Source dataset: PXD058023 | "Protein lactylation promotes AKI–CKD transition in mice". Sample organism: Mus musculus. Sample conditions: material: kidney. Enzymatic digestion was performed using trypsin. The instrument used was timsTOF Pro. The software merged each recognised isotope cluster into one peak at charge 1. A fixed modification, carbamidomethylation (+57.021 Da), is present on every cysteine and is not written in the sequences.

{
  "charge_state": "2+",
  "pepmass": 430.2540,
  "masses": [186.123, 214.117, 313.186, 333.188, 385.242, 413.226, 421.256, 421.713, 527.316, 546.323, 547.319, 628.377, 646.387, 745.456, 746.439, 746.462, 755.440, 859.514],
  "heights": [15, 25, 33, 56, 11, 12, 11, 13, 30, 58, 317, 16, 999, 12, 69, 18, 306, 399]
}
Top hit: NVVK(hib)TGR [fairly confident]
Modified residues: hydroxyisobutyrylation on K4 | Elemental formula: C36H66N12O12 | Theoretical neutral mass: 858.4923 Da | Error: +1.3 ppm | Backbone bonds with an ion: 4 of 6 | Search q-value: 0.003 | Measured neutral mass: 858.493 Da | Termini: one end was not made by the enzyme | Order not fixed by the main ion series: T5-R7
Annotation: y3 = 333.188 | y4 = 547.319 | y5 = 646.387 | y6 = 745.456 | b2 = 214.117 | b3 = 313.186 | b4 = 527.316 | a2 = 186.123